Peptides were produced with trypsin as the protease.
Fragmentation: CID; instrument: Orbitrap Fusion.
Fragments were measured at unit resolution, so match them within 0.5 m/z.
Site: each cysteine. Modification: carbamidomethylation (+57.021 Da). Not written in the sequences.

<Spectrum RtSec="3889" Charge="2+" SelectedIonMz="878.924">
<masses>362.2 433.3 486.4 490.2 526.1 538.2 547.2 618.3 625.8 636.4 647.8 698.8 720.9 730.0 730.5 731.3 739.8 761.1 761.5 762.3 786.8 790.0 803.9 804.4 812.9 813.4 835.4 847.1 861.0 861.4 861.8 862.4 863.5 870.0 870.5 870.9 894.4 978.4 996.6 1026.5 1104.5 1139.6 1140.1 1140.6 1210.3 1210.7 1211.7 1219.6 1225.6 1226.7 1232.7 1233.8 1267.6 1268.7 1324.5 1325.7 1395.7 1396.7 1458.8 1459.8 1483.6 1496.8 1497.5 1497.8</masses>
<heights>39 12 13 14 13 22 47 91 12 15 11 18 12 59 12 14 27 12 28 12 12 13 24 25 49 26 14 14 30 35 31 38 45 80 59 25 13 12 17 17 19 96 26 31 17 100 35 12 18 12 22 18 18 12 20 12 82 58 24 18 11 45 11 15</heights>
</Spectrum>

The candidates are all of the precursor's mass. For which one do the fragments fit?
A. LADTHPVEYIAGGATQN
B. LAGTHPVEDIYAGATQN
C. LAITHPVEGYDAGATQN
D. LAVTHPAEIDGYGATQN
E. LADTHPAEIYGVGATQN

The answer is A, LADTHPVEYIAGGATQN. Matched fragment ions of the b and y series: 20 for A, 10 for B, 13 for C, 11 for D and 13 for E.

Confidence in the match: near certain
Peak labels:
mz,ion
362.2,y3
433.3,y4
490.2,y5
538.2,b5
547.2,y6
618.3,y7
786.8,y15 2+
812.9,b16 2+
835.4,a8
863.5,b8
870.0,prec-H2O 2+
894.4,y9
1026.5,b9
1139.6,b10
1210.7,b11
1211.7,b11 13C
1219.6,y12
1267.6,b12
1268.7,b12 13C
1395.7,b14
1396.7,b14 13C
1496.8,b15